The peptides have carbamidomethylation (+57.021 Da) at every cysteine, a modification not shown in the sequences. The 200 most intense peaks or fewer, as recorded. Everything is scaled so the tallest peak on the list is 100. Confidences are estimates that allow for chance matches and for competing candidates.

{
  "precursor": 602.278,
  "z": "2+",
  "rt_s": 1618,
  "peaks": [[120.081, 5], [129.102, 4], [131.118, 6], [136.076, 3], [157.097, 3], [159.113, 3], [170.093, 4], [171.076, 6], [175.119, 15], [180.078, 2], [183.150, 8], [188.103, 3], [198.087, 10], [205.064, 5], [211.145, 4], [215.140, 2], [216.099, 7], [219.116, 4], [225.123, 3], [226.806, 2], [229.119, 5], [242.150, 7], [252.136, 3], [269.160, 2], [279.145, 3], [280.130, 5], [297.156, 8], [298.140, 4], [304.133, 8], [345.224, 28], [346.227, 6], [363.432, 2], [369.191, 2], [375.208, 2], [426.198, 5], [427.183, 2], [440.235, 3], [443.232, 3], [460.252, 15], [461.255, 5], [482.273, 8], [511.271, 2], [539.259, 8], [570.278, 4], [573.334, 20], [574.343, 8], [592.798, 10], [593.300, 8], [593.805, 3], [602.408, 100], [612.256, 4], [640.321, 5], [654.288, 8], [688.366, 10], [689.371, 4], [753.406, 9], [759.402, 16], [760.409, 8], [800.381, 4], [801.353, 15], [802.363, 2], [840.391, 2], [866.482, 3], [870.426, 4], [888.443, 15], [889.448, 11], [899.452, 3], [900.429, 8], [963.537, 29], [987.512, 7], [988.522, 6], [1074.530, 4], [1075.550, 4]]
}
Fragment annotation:
120.081,imm(F)
129.102,a2
136.076,imm(Y)
157.097,b2
175.119,y1
304.133,b3
539.259,y5
570.278,prec-CH4SO 2+
654.288,y6
801.353,y7
802.363,y7 13C
900.429,y8
Matches:
1. VGM[+15.9949]VFN[+0.9840]SYGGR (0.99)
Modifications: oxidation on M3 and deamidation on N6; Molecular formula: C52H78N14O17S; Matched intensity: 15%; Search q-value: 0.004; Source protein: Berberine bridge enzyme-like 21 (OLEA9_A087760, A0A8S0TPM4); Position in protein: 393-403; Taxon: Olea europaea; Measured neutral mass: 1202.541 Da; Order not shown by the fragments: V1-G2, S7-G10

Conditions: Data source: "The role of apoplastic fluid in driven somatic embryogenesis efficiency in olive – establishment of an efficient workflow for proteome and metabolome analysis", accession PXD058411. Origin (species): Olea europaea subsp. europaea. Sample details: strain: cultivar Galega vulgar, embryogenic line; material: conditioned culture medium (secretome). Proteins were digested with trypsin. Measured on Orbitrap Exploris 240.